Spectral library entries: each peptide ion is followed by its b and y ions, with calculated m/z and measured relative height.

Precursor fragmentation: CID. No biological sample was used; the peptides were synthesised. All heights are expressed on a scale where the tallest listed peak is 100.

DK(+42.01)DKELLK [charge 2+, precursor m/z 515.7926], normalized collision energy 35
147.113 / 6% "y1+"
260.197 / 16% "y2+"
286.140 / 21% "b2+"
373.281 / 33% "y3+"
386.198 / 4% "b6++"
401.167 / 27% "b3+"
442.740 / 3% "b7++"
458.279 / 100% "y7++"
502.324 / 16% "y4+"
529.262 / 5% "b4+"
630.419 / 35% "y5+"
658.304 / 31% "b5+"
745.445 / 72% "y6+"
771.388 / 50% "b6+"
884.472 / 92% "b7+"

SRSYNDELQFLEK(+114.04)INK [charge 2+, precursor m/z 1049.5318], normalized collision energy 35
331.172 / 1% "b3+"
374.240 / 7% "y3+"
483.220 / 1% "b8++"
494.236 / 3% "b4+"
547.249 / 1% "b9++"
608.279 / 8% "b5+"
616.378 / 28% "y4+"
620.783 / 2% "b10++"
677.325 / 1% "b11++"
688.383 / 1% "y10++"
723.306 / 100% "b6+"
745.420 / 33% "y5+"
852.348 / 33% "b7+"
858.504 / 20% "y6+"
862.916 / 11% "b13++"
884.449 / 1% "y13++"
919.458 / 14% "b14++"
927.965 / 3% "y14++"
965.432 / 35% "b8+"
976.479 / 20% "b15++"
1005.573 / 30% "y7+"
1093.491 / 60% "b9+"
1133.631 / 8% "y8+"
1240.559 / 50% "b10+"
1246.715 / 14% "y9+"
1353.643 / 61% "b11+"
1375.758 / 48% "y10+"
1482.686 / 76% "b12+"
1490.785 / 4% "y11+"
1604.828 / 2% "y12+"
1724.824 / 25% "b13+"
1767.891 / 2% "y13+"
1837.908 / 32% "b14+"
1854.923 / 4% "y14+"
1951.951 / 2% "b15+"

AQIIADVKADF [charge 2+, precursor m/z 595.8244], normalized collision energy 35
200.103 / 32% "b2+"
281.113 / 5% "y2+"
290.160 / 1% "y5++"
313.187 / 49% "b3+"
352.150 / 2% "y3+"
383.193 / 1% "y7++"
426.271 / 25% "b4+"
480.245 / 29% "y4+"
496.277 / 8% "y9++"
497.308 / 18% "b5+"
513.285 / 28% "b10++"
560.306 / 3% "y10++"
579.314 / 16% "y5+"
612.335 / 7% "b6+"
694.341 / 46% "y6+"
711.404 / 19% "b7+"
765.378 / 93% "y7+"
839.499 / 5% "b8+"
878.462 / 100% "y8+"
910.536 / 13% "b9+"
991.546 / 66% "y9+"
1025.563 / 21% "b10+"